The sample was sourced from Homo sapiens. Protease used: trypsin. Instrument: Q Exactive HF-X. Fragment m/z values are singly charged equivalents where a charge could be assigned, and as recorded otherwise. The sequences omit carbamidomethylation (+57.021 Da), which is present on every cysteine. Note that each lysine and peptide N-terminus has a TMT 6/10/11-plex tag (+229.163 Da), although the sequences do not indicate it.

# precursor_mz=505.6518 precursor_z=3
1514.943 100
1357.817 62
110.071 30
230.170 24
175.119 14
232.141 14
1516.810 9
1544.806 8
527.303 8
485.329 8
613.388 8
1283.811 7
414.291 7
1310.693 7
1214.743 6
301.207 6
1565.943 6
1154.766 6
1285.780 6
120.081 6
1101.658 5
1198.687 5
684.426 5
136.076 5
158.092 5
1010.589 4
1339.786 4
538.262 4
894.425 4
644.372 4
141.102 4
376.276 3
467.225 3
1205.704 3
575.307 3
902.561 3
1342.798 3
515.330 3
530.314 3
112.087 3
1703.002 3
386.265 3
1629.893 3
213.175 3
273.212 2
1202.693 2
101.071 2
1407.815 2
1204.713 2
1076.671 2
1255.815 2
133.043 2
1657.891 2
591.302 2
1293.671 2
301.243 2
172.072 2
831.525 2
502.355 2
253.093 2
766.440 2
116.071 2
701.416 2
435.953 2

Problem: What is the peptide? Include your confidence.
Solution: ALAQALKEGR
Probability: 0.99

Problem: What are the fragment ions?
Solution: immonium Q 101.071, immonium R-NH3 112.087, y1-NH3 158.092, y1 175.119, whole tag 230.170, y2 232.141, a1 273.212, b1 301.207, b2 414.291, b3 485.329, b4 613.388, b5 684.426, y4-NH3 701.416, y5 831.525, y6 902.561, y8 1101.658, b7 1154.766, y9 1214.743, a8 1255.815, b8 1283.811, precursor 1514.943